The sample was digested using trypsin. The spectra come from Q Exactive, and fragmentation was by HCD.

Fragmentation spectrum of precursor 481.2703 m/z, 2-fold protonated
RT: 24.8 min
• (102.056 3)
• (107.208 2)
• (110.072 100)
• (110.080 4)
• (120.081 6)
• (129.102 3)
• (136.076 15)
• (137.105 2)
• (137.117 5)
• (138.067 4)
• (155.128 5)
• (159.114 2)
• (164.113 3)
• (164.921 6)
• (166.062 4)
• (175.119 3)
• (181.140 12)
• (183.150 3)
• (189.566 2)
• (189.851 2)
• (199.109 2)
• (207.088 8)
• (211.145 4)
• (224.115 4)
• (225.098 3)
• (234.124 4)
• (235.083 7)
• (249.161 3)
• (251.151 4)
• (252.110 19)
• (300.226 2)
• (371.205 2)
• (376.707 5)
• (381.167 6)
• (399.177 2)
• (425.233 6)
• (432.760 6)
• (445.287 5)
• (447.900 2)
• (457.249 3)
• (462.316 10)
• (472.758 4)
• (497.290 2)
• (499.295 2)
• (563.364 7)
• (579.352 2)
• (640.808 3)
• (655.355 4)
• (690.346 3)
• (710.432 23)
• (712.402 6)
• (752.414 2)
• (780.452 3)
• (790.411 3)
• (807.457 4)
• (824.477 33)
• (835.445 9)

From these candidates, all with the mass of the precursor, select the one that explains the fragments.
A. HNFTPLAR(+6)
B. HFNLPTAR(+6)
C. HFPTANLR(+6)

Candidate A, HNFTPLAR(+6). Matching the b and y ions to the spectrum gives 7 for A, 4 for B and 2 for C.

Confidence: 0.99
Annotation:
| m/z | ion |
|---|---|
| 110.072 | Imm-H |
| 120.081 | Imm-F |
| 164.113 | y1-NH3 |
| 181.140 | y1 |
| 183.150 | PL-CO internal |
| 199.109 | TP internal |
| 211.145 | PL internal |
| 224.115 | a2 |
| 235.083 | b2-NH3 |
| 252.110 | b2 |
| 381.167 | b3-H2O |
| 399.177 | b3 |
| 445.287 | y4-NH3 |
| 462.316 | y4 |
| 472.758 | parent-NH3 2+ |
| 563.364 | y5 |
| 710.432 | y6 |
| 807.457 | y7-NH3 |
| 824.477 | y7 |